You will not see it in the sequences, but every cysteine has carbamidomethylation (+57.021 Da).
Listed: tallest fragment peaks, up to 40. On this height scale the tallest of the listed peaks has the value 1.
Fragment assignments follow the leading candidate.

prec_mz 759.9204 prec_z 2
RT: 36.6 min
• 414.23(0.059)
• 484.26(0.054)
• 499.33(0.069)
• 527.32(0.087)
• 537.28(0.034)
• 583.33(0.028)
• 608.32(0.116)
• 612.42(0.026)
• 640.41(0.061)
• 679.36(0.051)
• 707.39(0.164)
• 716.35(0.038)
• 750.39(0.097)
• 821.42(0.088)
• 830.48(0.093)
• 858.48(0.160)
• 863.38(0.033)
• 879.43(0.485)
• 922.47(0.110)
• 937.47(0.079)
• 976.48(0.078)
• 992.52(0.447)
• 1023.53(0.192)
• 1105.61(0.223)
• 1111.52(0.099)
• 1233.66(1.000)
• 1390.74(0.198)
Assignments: y8 = 879.43, y9 = 992.52, y10 = 1105.61, y13 = 1390.74, y6 = 707.39, y5 = 608.32, b5 = 527.32, a5 = 499.33, b6 = 640.41, b4 = 414.23, y4 = 537.28
Peptide: KGDLLLGDVAFQSR
Match confidence: 99%
Modifications: none
Cleavages seen: 7 of 13
Precursor neutral mass: 1517.826 Da

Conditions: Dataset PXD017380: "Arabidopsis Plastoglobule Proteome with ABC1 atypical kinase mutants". This one is from Arabidopsis thaliana. Peptides were generated by digestion with trypsin. Acquisition was done on Q Exactive.